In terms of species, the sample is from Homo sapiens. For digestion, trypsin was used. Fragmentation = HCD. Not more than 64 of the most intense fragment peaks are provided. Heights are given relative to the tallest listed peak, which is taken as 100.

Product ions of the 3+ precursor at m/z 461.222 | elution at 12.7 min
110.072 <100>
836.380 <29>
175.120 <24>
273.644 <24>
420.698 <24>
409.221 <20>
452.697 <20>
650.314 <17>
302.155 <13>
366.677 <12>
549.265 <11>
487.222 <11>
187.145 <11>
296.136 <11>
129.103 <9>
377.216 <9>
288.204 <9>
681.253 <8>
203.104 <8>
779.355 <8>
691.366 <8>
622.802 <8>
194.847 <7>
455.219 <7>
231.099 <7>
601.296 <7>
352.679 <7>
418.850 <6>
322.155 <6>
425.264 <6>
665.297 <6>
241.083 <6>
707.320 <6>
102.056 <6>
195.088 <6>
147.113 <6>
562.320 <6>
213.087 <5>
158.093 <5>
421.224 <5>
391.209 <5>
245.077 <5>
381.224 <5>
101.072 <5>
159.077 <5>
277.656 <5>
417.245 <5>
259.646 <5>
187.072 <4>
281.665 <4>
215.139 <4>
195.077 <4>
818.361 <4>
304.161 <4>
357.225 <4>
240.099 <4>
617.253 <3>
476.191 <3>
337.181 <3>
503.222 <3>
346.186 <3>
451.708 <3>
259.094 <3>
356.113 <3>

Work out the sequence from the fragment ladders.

Precursor at m/z 461.222 and 3+, hence neutral mass 1380.644 Da.

y series, read from the C-terminus, starting from water plus a proton (19.018):
y1 175.120: +156.102 = R
y3 377.216: +202.096 = a gap that may be A + M, or T + T (this step gives no order)
y5 549.265: +172.049 = a gap that may be D + G (this step gives no order)
y6 650.314: +101.049 = T
y7 779.355: +129.041 = a mass that would fit E
y8 836.380: +57.025 = G
Intact peptide (MH+) less the final y ion: 545.27 = an unresolved gap

b series, N-terminal residue first, counted from a proton (1.007):
b2 195.088: +194.081 = a gap that may be G + H (this step gives no order)
b3 296.136: +101.048 = T
b4 409.221: +113.085 = L/I

Across the two ladders, b 409.221 to the complement of y 836.380: 137.06 = H

So far the sequence reads [gap 194.081]TLHG[gap 129.041]T[gap 172.049][gap 202.096]R, with masses in place of the unread parts. Read L as L or I.

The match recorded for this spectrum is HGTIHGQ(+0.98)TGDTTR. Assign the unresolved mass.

- HG: calculated 194.080, observed 194.081
- Q(+0.98): calculated 129.043, observed 129.041
- GD: calculated 172.048, observed 172.049
- TT: calculated 202.095, observed 202.096
The whole peptide comes to 1380.638 Da, against 1380.644 measured.

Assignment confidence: confident
Assignments: {"immonium H": 110.07, "y8+": 836.38, "y1+": 175.12, "b5++": 273.64, "b4+": 409.22, "y6+": 650.31, "b6++": 302.16, "b7++": 366.68, "y5+": 549.27, "y9++": 487.22, "internal TI-CO": 187.15, "b3+": 296.14, "y3+": 377.22, "internal TT": 203.10, "y7+": 779.36, "y12++": 622.80, "prec-H2O+++": 455.22, "internal Q(+0.98)T": 231.10, "b2+": 195.09, "internal Q(+0.98)T-H2O": 213.09, "y1-NH3+": 158.09, "b4-H2O+": 391.21, "a4+": 381.22, "internal GT": 159.08, "internal GQ(+0.98)": 187.07, "internal TI": 215.14, "y8-H2O+": 818.36, "b10++": 503.22}